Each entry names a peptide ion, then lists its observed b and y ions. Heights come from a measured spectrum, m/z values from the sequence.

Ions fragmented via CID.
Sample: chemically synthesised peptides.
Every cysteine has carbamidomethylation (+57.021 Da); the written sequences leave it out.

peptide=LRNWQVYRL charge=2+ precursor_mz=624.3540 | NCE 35
<pre>
m/z = 1134.617, RelativeIntensity = 1, annotation = y8
m/z = 1116.606, RelativeIntensity = 1, annotation = b8
m/z = 978.516, RelativeIntensity = 7, annotation = y7
m/z = 960.505, RelativeIntensity = 4, annotation = b7
m/z = 864.473, RelativeIntensity = 3, annotation = y6
m/z = 797.442, RelativeIntensity = 6, annotation = b6
m/z = 698.373, RelativeIntensity = 3, annotation = b5
m/z = 678.393, RelativeIntensity = 3, annotation = y5
m/z = 570.315, RelativeIntensity = 1, annotation = b4
m/z = 567.812, RelativeIntensity = 100, annotation = y8(2+)
m/z = 558.807, RelativeIntensity = 9, annotation = b8(2+)
m/z = 550.335, RelativeIntensity = 5, annotation = y4
m/z = 489.761, RelativeIntensity = 1, annotation = y7(2+)
m/z = 480.756, RelativeIntensity = 1, annotation = b7(2+)
m/z = 451.266, RelativeIntensity = 3, annotation = y3
m/z = 399.224, RelativeIntensity = 1, annotation = b6(2+)
m/z = 384.235, RelativeIntensity = 1, annotation = b3
m/z = 288.203, RelativeIntensity = 1, annotation = y2
m/z = 270.192, RelativeIntensity = 2, annotation = b2
</pre>

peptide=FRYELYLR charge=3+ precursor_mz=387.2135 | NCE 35
<pre>
m/z = 872.430, RelativeIntensity = 1, annotation = b6
m/z = 709.367, RelativeIntensity = 18, annotation = b5
m/z = 693.393, RelativeIntensity = 1, annotation = y5
m/z = 596.283, RelativeIntensity = 30, annotation = b4
m/z = 564.350, RelativeIntensity = 15, annotation = y4
m/z = 506.782, RelativeIntensity = 3, annotation = y7(2+)
m/z = 493.261, RelativeIntensity = 2, annotation = b7(2+)
m/z = 467.240, RelativeIntensity = 2, annotation = b3
m/z = 451.266, RelativeIntensity = 100, annotation = y3
m/z = 436.719, RelativeIntensity = 20, annotation = b6(2+)
m/z = 428.732, RelativeIntensity = 5, annotation = y6(2+)
m/z = 355.187, RelativeIntensity = 47, annotation = b5(2+)
m/z = 347.200, RelativeIntensity = 1, annotation = y5(2+)
m/z = 304.177, RelativeIntensity = 5, annotation = b2
m/z = 298.645, RelativeIntensity = 23, annotation = b4(2+)
m/z = 288.203, RelativeIntensity = 48, annotation = y2
m/z = 282.679, RelativeIntensity = 11, annotation = y4(2+)
m/z = 234.124, RelativeIntensity = 1, annotation = b3(2+)
m/z = 226.137, RelativeIntensity = 23, annotation = y3(2+)
m/z = 175.119, RelativeIntensity = 5, annotation = y1
m/z = 152.592, RelativeIntensity = 1, annotation = b2(2+)
m/z = 144.605, RelativeIntensity = 1, annotation = y2(2+)
</pre>

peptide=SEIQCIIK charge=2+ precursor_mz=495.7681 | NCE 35
<pre>
m/z = 903.497, RelativeIntensity = 1, annotation = y7
m/z = 844.423, RelativeIntensity = 26, annotation = b7
m/z = 774.454, RelativeIntensity = 100, annotation = y6
m/z = 731.339, RelativeIntensity = 8, annotation = b6
m/z = 661.370, RelativeIntensity = 51, annotation = y5
m/z = 618.255, RelativeIntensity = 2, annotation = b5
m/z = 533.312, RelativeIntensity = 23, annotation = y4
m/z = 458.225, RelativeIntensity = 7, annotation = b4
m/z = 452.252, RelativeIntensity = 2, annotation = y7(2+)
m/z = 387.731, RelativeIntensity = 32, annotation = y6(2+)
m/z = 373.281, RelativeIntensity = 2, annotation = y3
m/z = 331.189, RelativeIntensity = 2, annotation = y5(2+)
m/z = 330.166, RelativeIntensity = 14, annotation = b3
m/z = 260.197, RelativeIntensity = 9, annotation = y2
m/z = 217.082, RelativeIntensity = 40, annotation = b2
m/z = 147.113, RelativeIntensity = 4, annotation = y1
</pre>

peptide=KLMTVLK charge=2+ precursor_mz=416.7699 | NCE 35
<pre>
m/z = 704.438, RelativeIntensity = 100, annotation = y6
m/z = 686.427, RelativeIntensity = 23, annotation = b6
m/z = 591.353, RelativeIntensity = 53, annotation = y5
m/z = 573.343, RelativeIntensity = 8, annotation = b5
m/z = 474.274, RelativeIntensity = 1, annotation = b4
m/z = 460.313, RelativeIntensity = 6, annotation = y4
m/z = 373.227, RelativeIntensity = 2, annotation = b3
m/z = 359.265, RelativeIntensity = 2, annotation = y3
m/z = 352.722, RelativeIntensity = 1, annotation = y6(2+)
m/z = 343.717, RelativeIntensity = 1, annotation = b6(2+)
m/z = 296.180, RelativeIntensity = 1, annotation = y5(2+)
m/z = 287.175, RelativeIntensity = 1, annotation = b5(2+)
m/z = 260.197, RelativeIntensity = 4, annotation = y2
m/z = 242.186, RelativeIntensity = 5, annotation = b2
m/z = 237.641, RelativeIntensity = 1, annotation = b4(2+)
m/z = 147.113, RelativeIntensity = 8, annotation = y1
</pre>

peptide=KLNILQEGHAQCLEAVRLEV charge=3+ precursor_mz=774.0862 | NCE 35
<pre>
m/z = 1851.938, RelativeIntensity = 1, annotation = y16
m/z = 1804.937, RelativeIntensity = 1, annotation = b16
m/z = 1738.854, RelativeIntensity = 1, annotation = y15
m/z = 1705.869, RelativeIntensity = 1, annotation = b15
m/z = 1634.832, RelativeIntensity = 1, annotation = b14
m/z = 1610.796, RelativeIntensity = 1, annotation = y14
m/z = 1505.789, RelativeIntensity = 1, annotation = b13
m/z = 1481.753, RelativeIntensity = 4, annotation = y13
m/z = 1424.731, RelativeIntensity = 2, annotation = y12
m/z = 1392.705, RelativeIntensity = 1, annotation = b12
m/z = 1287.673, RelativeIntensity = 23, annotation = y11
m/z = 1232.675, RelativeIntensity = 4, annotation = b11
m/z = 1216.635, RelativeIntensity = 25, annotation = y10
m/z = 1104.616, RelativeIntensity = 12, annotation = b10
m/z = 1102.086, RelativeIntensity = 12, annotation = b19(2+)
m/z = 1096.578, RelativeIntensity = 100, annotation = y19(2+)
m/z = 1088.577, RelativeIntensity = 58, annotation = y9
m/z = 1040.036, RelativeIntensity = 97, annotation = y18(2+)
m/z = 1037.565, RelativeIntensity = 27, annotation = b18(2+)
m/z = 1033.579, RelativeIntensity = 20, annotation = b9
m/z = 983.015, RelativeIntensity = 18, annotation = y17(2+)
m/z = 981.023, RelativeIntensity = 10, annotation = b17(2+)
m/z = 928.546, RelativeIntensity = 43, annotation = y8
m/z = 926.473, RelativeIntensity = 83, annotation = y16(2+)
m/z = 902.972, RelativeIntensity = 35, annotation = b16(2+)
m/z = 896.520, RelativeIntensity = 14, annotation = b8
m/z = 869.931, RelativeIntensity = 16, annotation = y15(2+)
m/z = 853.438, RelativeIntensity = 31, annotation = b15(2+)
m/z = 839.499, RelativeIntensity = 24, annotation = b7
m/z = 817.920, RelativeIntensity = 25, annotation = b14(2+)
m/z = 815.462, RelativeIntensity = 57, annotation = y7
m/z = 805.901, RelativeIntensity = 10, annotation = y14(2+)
m/z = 753.398, RelativeIntensity = 35, annotation = b13(2+)
m/z = 741.380, RelativeIntensity = 85, annotation = y13(2+)
m/z = 712.869, RelativeIntensity = 12, annotation = y12(2+)
m/z = 710.456, RelativeIntensity = 12, annotation = b6
m/z = 696.856, RelativeIntensity = 20, annotation = b12(2+)
m/z = 686.420, RelativeIntensity = 50, annotation = y6
m/z = 644.340, RelativeIntensity = 5, annotation = y11(2+)
m/z = 616.841, RelativeIntensity = 29, annotation = b11(2+)
m/z = 615.382, RelativeIntensity = 20, annotation = y5
m/z = 608.821, RelativeIntensity = 3, annotation = y10(2+)
m/z = 582.397, RelativeIntensity = 13, annotation = b5
m/z = 552.812, RelativeIntensity = 24, annotation = b10(2+)
m/z = 517.293, RelativeIntensity = 46, annotation = b9(2+)
m/z = 516.314, RelativeIntensity = 43, annotation = y4
m/z = 469.313, RelativeIntensity = 8, annotation = b4
m/z = 420.253, RelativeIntensity = 1, annotation = b7(2+)
m/z = 408.235, RelativeIntensity = 1, annotation = y7(2+)
m/z = 360.213, RelativeIntensity = 3, annotation = y3
m/z = 356.229, RelativeIntensity = 3, annotation = b3
m/z = 308.195, RelativeIntensity = 1, annotation = y5(2+)
m/z = 247.129, RelativeIntensity = 1, annotation = y2
m/z = 242.186, RelativeIntensity = 3, annotation = b2
m/z = 235.160, RelativeIntensity = 1, annotation = b4(2+)
</pre>

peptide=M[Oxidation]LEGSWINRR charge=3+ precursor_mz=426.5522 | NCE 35
<pre>
m/z = 947.429, RelativeIntensity = 1, annotation = b8
m/z = 888.480, RelativeIntensity = 4, annotation = y7
m/z = 833.386, RelativeIntensity = 1, annotation = b7
m/z = 720.302, RelativeIntensity = 1, annotation = b6
m/z = 565.807, RelativeIntensity = 26, annotation = y9(2+)
m/z = 558.347, RelativeIntensity = 2, annotation = y4
m/z = 552.269, RelativeIntensity = 3, annotation = b9(2+)
m/z = 534.223, RelativeIntensity = 6, annotation = b5
m/z = 509.265, RelativeIntensity = 100, annotation = y8(2+)
m/z = 445.263, RelativeIntensity = 37, annotation = y3
m/z = 444.744, RelativeIntensity = 37, annotation = y7(2+)
m/z = 416.233, RelativeIntensity = 4, annotation = y6(2+)
m/z = 390.169, RelativeIntensity = 16, annotation = b3
m/z = 372.717, RelativeIntensity = 7, annotation = y5(2+)
m/z = 331.220, RelativeIntensity = 2, annotation = y2
m/z = 279.677, RelativeIntensity = 9, annotation = y4(2+)
m/z = 261.127, RelativeIntensity = 12, annotation = b2
m/z = 223.135, RelativeIntensity = 3, annotation = y3(2+)
m/z = 175.119, RelativeIntensity = 6, annotation = y1
m/z = 166.114, RelativeIntensity = 1, annotation = y2(2+)
</pre>

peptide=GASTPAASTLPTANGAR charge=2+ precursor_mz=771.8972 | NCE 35
<pre>
m/z = 1414.729, RelativeIntensity = 1, annotation = y15
m/z = 1368.675, RelativeIntensity = 1, annotation = b16
m/z = 1327.696, RelativeIntensity = 1, annotation = y14
m/z = 1297.638, RelativeIntensity = 1, annotation = b15
m/z = 1240.617, RelativeIntensity = 1, annotation = b14
m/z = 1226.649, RelativeIntensity = 30, annotation = y13
m/z = 1129.596, RelativeIntensity = 3, annotation = y12
m/z = 1126.574, RelativeIntensity = 2, annotation = b13
m/z = 1058.559, RelativeIntensity = 12, annotation = y11
m/z = 1055.537, RelativeIntensity = 1, annotation = b12
m/z = 987.522, RelativeIntensity = 35, annotation = y10
m/z = 954.489, RelativeIntensity = 1, annotation = b11
m/z = 900.490, RelativeIntensity = 17, annotation = y9
m/z = 857.436, RelativeIntensity = 19, annotation = b10
m/z = 799.442, RelativeIntensity = 21, annotation = y8
m/z = 744.352, RelativeIntensity = 7, annotation = b9
m/z = 743.386, RelativeIntensity = 1, annotation = y16(2+)
m/z = 686.358, RelativeIntensity = 100, annotation = y7
m/z = 664.352, RelativeIntensity = 7, annotation = y14(2+)
m/z = 643.305, RelativeIntensity = 4, annotation = b8
m/z = 613.828, RelativeIntensity = 77, annotation = y13(2+)
m/z = 589.305, RelativeIntensity = 2, annotation = y6
m/z = 565.302, RelativeIntensity = 1, annotation = y12(2+)
m/z = 556.273, RelativeIntensity = 5, annotation = b7
m/z = 494.265, RelativeIntensity = 1, annotation = y10(2+)
m/z = 488.258, RelativeIntensity = 2, annotation = y5
m/z = 485.235, RelativeIntensity = 1, annotation = b6
m/z = 417.220, RelativeIntensity = 4, annotation = y4
m/z = 414.198, RelativeIntensity = 1, annotation = b5
m/z = 400.225, RelativeIntensity = 1, annotation = y8(2+)
m/z = 317.146, RelativeIntensity = 2, annotation = b4
m/z = 303.178, RelativeIntensity = 1, annotation = y3
m/z = 246.156, RelativeIntensity = 1, annotation = y2
m/z = 216.098, RelativeIntensity = 1, annotation = b3
</pre>

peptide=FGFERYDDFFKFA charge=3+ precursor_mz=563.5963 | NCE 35
<pre>
m/z = 1324.563, RelativeIntensity = 2, annotation = b10
m/z = 1177.495, RelativeIntensity = 2, annotation = b9
m/z = 1052.472, RelativeIntensity = 1, annotation = y8
m/z = 1030.427, RelativeIntensity = 5, annotation = b8
m/z = 915.400, RelativeIntensity = 3, annotation = b7
m/z = 889.409, RelativeIntensity = 3, annotation = y7
m/z = 800.373, RelativeIntensity = 6, annotation = b6
m/z = 800.367, RelativeIntensity = 6, annotation = b12(2+)
m/z = 774.382, RelativeIntensity = 10, annotation = y6
m/z = 771.357, RelativeIntensity = 92, annotation = y12(2+)
m/z = 742.846, RelativeIntensity = 100, annotation = y11(2+)
m/z = 726.833, RelativeIntensity = 9, annotation = b11(2+)
m/z = 669.312, RelativeIntensity = 37, annotation = y10(2+)
m/z = 662.785, RelativeIntensity = 2, annotation = b10(2+)
m/z = 659.355, RelativeIntensity = 14, annotation = y5
m/z = 637.309, RelativeIntensity = 1, annotation = b5
m/z = 604.790, RelativeIntensity = 10, annotation = y9(2+)
m/z = 589.251, RelativeIntensity = 5, annotation = b9(2+)
m/z = 526.740, RelativeIntensity = 4, annotation = y8(2+)
m/z = 515.717, RelativeIntensity = 15, annotation = b8(2+)
m/z = 512.287, RelativeIntensity = 21, annotation = y4
m/z = 481.208, RelativeIntensity = 5, annotation = b4
m/z = 458.203, RelativeIntensity = 14, annotation = b7(2+)
m/z = 445.208, RelativeIntensity = 2, annotation = y7(2+)
m/z = 400.690, RelativeIntensity = 1, annotation = b6(2+)
m/z = 387.695, RelativeIntensity = 1, annotation = y6(2+)
m/z = 365.218, RelativeIntensity = 4, annotation = y3
m/z = 352.166, RelativeIntensity = 2, annotation = b3
m/z = 330.181, RelativeIntensity = 2, annotation = y5(2+)
m/z = 319.158, RelativeIntensity = 1, annotation = b5(2+)
m/z = 237.123, RelativeIntensity = 4, annotation = y2
m/z = 205.097, RelativeIntensity = 7, annotation = b2
m/z = 183.113, RelativeIntensity = 1, annotation = y3(2+)
</pre>

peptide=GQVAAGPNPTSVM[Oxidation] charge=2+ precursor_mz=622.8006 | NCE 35
<pre>
m/z = 1187.573, RelativeIntensity = 1, annotation = y12
m/z = 1079.548, RelativeIntensity = 19, annotation = b12
m/z = 1059.514, RelativeIntensity = 1, annotation = y11
m/z = 980.480, RelativeIntensity = 7, annotation = b11
m/z = 960.445, RelativeIntensity = 22, annotation = y10
m/z = 893.448, RelativeIntensity = 15, annotation = b10
m/z = 889.408, RelativeIntensity = 51, annotation = y9
m/z = 818.371, RelativeIntensity = 100, annotation = y8
m/z = 792.400, RelativeIntensity = 2, annotation = b9
m/z = 761.350, RelativeIntensity = 9, annotation = y7
m/z = 695.347, RelativeIntensity = 23, annotation = b8
m/z = 664.297, RelativeIntensity = 2, annotation = y6
m/z = 581.304, RelativeIntensity = 2, annotation = b7
m/z = 550.254, RelativeIntensity = 27, annotation = y5
m/z = 484.251, RelativeIntensity = 7, annotation = b6
m/z = 453.201, RelativeIntensity = 3, annotation = y4
m/z = 427.230, RelativeIntensity = 51, annotation = b5
m/z = 356.193, RelativeIntensity = 20, annotation = b4
m/z = 352.154, RelativeIntensity = 8, annotation = y3
m/z = 285.156, RelativeIntensity = 10, annotation = b3
m/z = 265.122, RelativeIntensity = 4, annotation = y2
m/z = 186.087, RelativeIntensity = 3, annotation = b2
</pre>

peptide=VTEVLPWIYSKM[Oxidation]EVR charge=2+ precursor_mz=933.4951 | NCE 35
<pre>
m/z = 1691.871, RelativeIntensity = 2, annotation = b14
m/z = 1665.867, RelativeIntensity = 1, annotation = y13
m/z = 1592.803, RelativeIntensity = 2, annotation = b13
m/z = 1536.824, RelativeIntensity = 1, annotation = y12
m/z = 1463.760, RelativeIntensity = 1, annotation = b12
m/z = 1437.756, RelativeIntensity = 9, annotation = y11
m/z = 1324.672, RelativeIntensity = 100, annotation = y10
m/z = 1316.725, RelativeIntensity = 1, annotation = b11
m/z = 1227.619, RelativeIntensity = 6, annotation = y9
m/z = 1188.630, RelativeIntensity = 1, annotation = b10
m/z = 1101.598, RelativeIntensity = 1, annotation = b9
m/z = 1041.540, RelativeIntensity = 9, annotation = y8
m/z = 938.535, RelativeIntensity = 1, annotation = b8
m/z = 928.456, RelativeIntensity = 1, annotation = y7
m/z = 846.439, RelativeIntensity = 1, annotation = b14(2+)
m/z = 833.437, RelativeIntensity = 6, annotation = y13(2+)
m/z = 825.451, RelativeIntensity = 4, annotation = b7
m/z = 796.905, RelativeIntensity = 1, annotation = b13(2+)
m/z = 768.916, RelativeIntensity = 9, annotation = y12(2+)
m/z = 765.392, RelativeIntensity = 8, annotation = y6
m/z = 732.384, RelativeIntensity = 1, annotation = b12(2+)
m/z = 719.382, RelativeIntensity = 6, annotation = y11(2+)
m/z = 678.360, RelativeIntensity = 2, annotation = y5
m/z = 662.840, RelativeIntensity = 34, annotation = y10(2+)
m/z = 639.371, RelativeIntensity = 1, annotation = b6
m/z = 614.313, RelativeIntensity = 2, annotation = y9(2+)
m/z = 550.265, RelativeIntensity = 3, annotation = y4
m/z = 542.318, RelativeIntensity = 7, annotation = b5
m/z = 521.273, RelativeIntensity = 1, annotation = y8(2+)
m/z = 464.731, RelativeIntensity = 1, annotation = y7(2+)
m/z = 429.234, RelativeIntensity = 7, annotation = b4
m/z = 403.230, RelativeIntensity = 2, annotation = y3
m/z = 330.166, RelativeIntensity = 7, annotation = b3
m/z = 274.187, RelativeIntensity = 1, annotation = y2
</pre>

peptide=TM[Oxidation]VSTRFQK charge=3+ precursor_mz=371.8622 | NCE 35
<pre>
m/z = 865.489, RelativeIntensity = 1, annotation = y7
m/z = 839.408, RelativeIntensity = 1, annotation = b7
m/z = 766.421, RelativeIntensity = 1, annotation = y6
m/z = 692.340, RelativeIntensity = 1, annotation = b6
m/z = 679.389, RelativeIntensity = 1, annotation = y5
m/z = 578.341, RelativeIntensity = 1, annotation = y4
m/z = 536.238, RelativeIntensity = 1, annotation = b5
m/z = 506.766, RelativeIntensity = 20, annotation = y8(2+)
m/z = 484.237, RelativeIntensity = 2, annotation = b8(2+)
m/z = 435.191, RelativeIntensity = 1, annotation = b4
m/z = 433.248, RelativeIntensity = 100, annotation = y7(2+)
m/z = 422.240, RelativeIntensity = 1, annotation = y3
m/z = 420.208, RelativeIntensity = 1, annotation = b7(2+)
m/z = 383.714, RelativeIntensity = 14, annotation = y6(2+)
m/z = 348.159, RelativeIntensity = 3, annotation = b3
m/z = 346.673, RelativeIntensity = 1, annotation = b6(2+)
m/z = 340.198, RelativeIntensity = 1, annotation = y5(2+)
m/z = 289.674, RelativeIntensity = 1, annotation = y4(2+)
m/z = 275.171, RelativeIntensity = 1, annotation = y2
m/z = 249.090, RelativeIntensity = 7, annotation = b2
m/z = 211.624, RelativeIntensity = 1, annotation = y3(2+)
m/z = 147.113, RelativeIntensity = 1, annotation = y1
m/z = 138.089, RelativeIntensity = 1, annotation = y2(2+)
</pre>

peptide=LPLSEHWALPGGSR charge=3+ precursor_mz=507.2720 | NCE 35
<pre>
m/z = 1047.562, RelativeIntensity = 16, annotation = b9
m/z = 980.506, RelativeIntensity = 1, annotation = y9
m/z = 934.478, RelativeIntensity = 17, annotation = b8
m/z = 863.441, RelativeIntensity = 1, annotation = b7
m/z = 843.447, RelativeIntensity = 2, annotation = y8
m/z = 703.862, RelativeIntensity = 30, annotation = y13(2+)
m/z = 677.362, RelativeIntensity = 9, annotation = b6
m/z = 673.349, RelativeIntensity = 2, annotation = b13(2+)
m/z = 657.368, RelativeIntensity = 11, annotation = y7
m/z = 655.336, RelativeIntensity = 57, annotation = y12(2+)
m/z = 629.833, RelativeIntensity = 5, annotation = b12(2+)
m/z = 601.322, RelativeIntensity = 3, annotation = b11(2+)
m/z = 598.794, RelativeIntensity = 15, annotation = y11(2+)
m/z = 586.331, RelativeIntensity = 14, annotation = y6
m/z = 572.811, RelativeIntensity = 3, annotation = b10(2+)
m/z = 555.278, RelativeIntensity = 2, annotation = y10(2+)
m/z = 540.303, RelativeIntensity = 2, annotation = b5
m/z = 524.285, RelativeIntensity = 39, annotation = b9(2+)
m/z = 490.757, RelativeIntensity = 6, annotation = y9(2+)
m/z = 473.247, RelativeIntensity = 100, annotation = y5
m/z = 467.743, RelativeIntensity = 64, annotation = b8(2+)
m/z = 432.224, RelativeIntensity = 11, annotation = b7(2+)
m/z = 422.227, RelativeIntensity = 10, annotation = y8(2+)
m/z = 411.260, RelativeIntensity = 12, annotation = b4
m/z = 376.194, RelativeIntensity = 14, annotation = y4
m/z = 339.184, RelativeIntensity = 1, annotation = b6(2+)
m/z = 329.188, RelativeIntensity = 2, annotation = y7(2+)
m/z = 324.228, RelativeIntensity = 3, annotation = b3
m/z = 319.172, RelativeIntensity = 3, annotation = y3
m/z = 293.669, RelativeIntensity = 5, annotation = y6(2+)
m/z = 262.151, RelativeIntensity = 1, annotation = y2
m/z = 237.127, RelativeIntensity = 35, annotation = y5(2+)
m/z = 211.144, RelativeIntensity = 5, annotation = b2
m/z = 175.119, RelativeIntensity = 1, annotation = y1
m/z = 160.090, RelativeIntensity = 1, annotation = y3(2+)
</pre>